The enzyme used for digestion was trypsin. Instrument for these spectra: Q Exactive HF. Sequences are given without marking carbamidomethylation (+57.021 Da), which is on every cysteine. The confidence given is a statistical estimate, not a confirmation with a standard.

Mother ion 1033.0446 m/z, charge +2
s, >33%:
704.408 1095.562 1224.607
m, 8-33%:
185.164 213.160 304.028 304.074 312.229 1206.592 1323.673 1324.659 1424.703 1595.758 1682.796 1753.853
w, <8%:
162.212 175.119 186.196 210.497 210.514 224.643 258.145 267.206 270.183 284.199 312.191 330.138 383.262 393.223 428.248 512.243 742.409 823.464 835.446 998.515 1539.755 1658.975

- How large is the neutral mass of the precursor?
  2064.075 Da, the result of (m/z minus 1.00728) times 2.

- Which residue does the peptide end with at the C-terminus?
  Arginine, symbol R.

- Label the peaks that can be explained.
  y9: 1095.562
y10: 1224.607
y6: 704.408
b2: 213.160
y11: 1323.673
y12: 1424.703
y15: 1682.796
a2: 185.164
b3: 312.229
y16: 1753.853
y10-H2O: 1206.592
y7: 835.446
b4: 383.262
b8: 742.409
int. ASGN: 330.138
b9-H2O: 823.464
int. PTL: 312.191
y1: 175.119
y3: 393.223
y8: 998.515
int. VAS: 258.145

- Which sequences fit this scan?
  LVVASGNTVEPYMPTLFAR
Confidence in the match: 99%
Other contenders: n/a

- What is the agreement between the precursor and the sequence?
  Error in ppm: +1.6 (calculated m/z 1033.0430).

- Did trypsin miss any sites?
  No missed cleavages.

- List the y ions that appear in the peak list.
  y1, y3, y6, y7, y8, y9, y10, y11, y12, y15 and y16.